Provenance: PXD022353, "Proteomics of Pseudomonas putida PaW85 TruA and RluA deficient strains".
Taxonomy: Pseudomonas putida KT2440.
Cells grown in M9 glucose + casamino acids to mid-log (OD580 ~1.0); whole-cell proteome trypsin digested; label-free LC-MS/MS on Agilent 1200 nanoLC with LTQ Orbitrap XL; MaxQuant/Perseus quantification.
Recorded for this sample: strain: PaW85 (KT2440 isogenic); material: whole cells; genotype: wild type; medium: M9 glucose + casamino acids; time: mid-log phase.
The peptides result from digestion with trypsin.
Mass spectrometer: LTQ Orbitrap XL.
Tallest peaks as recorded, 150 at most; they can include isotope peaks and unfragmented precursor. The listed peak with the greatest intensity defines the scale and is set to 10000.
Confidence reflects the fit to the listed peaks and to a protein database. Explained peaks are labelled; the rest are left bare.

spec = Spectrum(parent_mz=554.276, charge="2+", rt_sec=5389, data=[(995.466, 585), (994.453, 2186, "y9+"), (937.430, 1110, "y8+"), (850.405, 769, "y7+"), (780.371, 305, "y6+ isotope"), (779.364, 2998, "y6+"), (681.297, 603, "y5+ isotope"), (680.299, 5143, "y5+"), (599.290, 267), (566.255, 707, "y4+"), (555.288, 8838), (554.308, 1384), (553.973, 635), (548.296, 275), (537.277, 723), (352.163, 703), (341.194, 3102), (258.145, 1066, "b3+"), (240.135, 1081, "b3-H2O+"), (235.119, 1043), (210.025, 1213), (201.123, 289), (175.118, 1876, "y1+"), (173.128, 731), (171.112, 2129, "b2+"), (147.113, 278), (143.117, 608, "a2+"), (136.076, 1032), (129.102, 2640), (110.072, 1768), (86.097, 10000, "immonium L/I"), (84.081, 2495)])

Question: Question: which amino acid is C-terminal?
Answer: Arginine (R).

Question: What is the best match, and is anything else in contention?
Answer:
1) LGSAVNFEDR (0.99)

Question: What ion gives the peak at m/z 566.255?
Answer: The peak at m/z 566.255 belongs to y4+, i.e. the last 4 residues (FEDR), charge 1+.